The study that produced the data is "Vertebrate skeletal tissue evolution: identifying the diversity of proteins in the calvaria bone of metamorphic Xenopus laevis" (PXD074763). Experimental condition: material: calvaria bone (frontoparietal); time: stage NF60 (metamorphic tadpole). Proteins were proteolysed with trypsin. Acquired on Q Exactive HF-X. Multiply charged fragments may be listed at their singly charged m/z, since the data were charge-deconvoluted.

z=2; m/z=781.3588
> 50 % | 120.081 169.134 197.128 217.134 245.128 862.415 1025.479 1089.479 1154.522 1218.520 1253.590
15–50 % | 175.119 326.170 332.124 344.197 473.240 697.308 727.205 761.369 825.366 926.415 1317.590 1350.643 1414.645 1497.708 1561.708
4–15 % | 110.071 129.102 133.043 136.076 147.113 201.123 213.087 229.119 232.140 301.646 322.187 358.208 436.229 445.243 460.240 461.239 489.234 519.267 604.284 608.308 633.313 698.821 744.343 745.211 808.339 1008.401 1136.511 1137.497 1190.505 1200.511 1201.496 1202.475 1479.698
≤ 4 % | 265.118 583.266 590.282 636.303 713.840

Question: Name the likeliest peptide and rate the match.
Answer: FPVEYTQNM[Oxidation]NFR (high)

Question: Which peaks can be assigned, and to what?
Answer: immonium F at 120.081; immonium Y at 136.076; internal-PV-28 at 169.134; y1 at 175.119; internal-PV at 197.128; internal-VE-28 at 201.123; a2 at 217.134; internal-VE at 229.119; b2 at 245.128; internal-YT at 265.118; y2 at 322.187; internal-PVE at 326.170; b3 at 344.197; y3 at 436.229; a4 at 445.243; b4 at 473.240; internal-PVEY at 489.234; y4-64 at 519.267; y4 at 583.266; internal-PVEYT at 590.282; a5 at 608.308; y5-64 at 633.313; b5 at 636.303; y5 at 697.308; y11-18^2 at 698.821; y6-64 at 761.369; y6-17 at 808.339; y6 at 825.366; y7-64 at 862.415; y7 at 926.415; y8-64 at 1025.479; y8 at 1089.479; y9-64 at 1154.522; y9-18 at 1200.511; y9-17 at 1201.496; y9 at 1218.520; y10-64 at 1253.590; y10 at 1317.590; y11-64 at 1350.643; y11 at 1414.645; parent at 1561.708

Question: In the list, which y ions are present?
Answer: y1, y2, y3, y4, y5, y6, y7, y8, y9, y10 and y11.

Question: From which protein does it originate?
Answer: LOC495373 protein (serpind1.S, Q4KLF2), residues 289 to 300; number of other genes with the same peptide: 4.

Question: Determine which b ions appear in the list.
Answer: b2, b3, b4 and b5.

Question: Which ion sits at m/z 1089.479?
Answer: That's y8 at m/z 1089.479, in other words the last 8 residues (YTQNMNFR), charge 1+.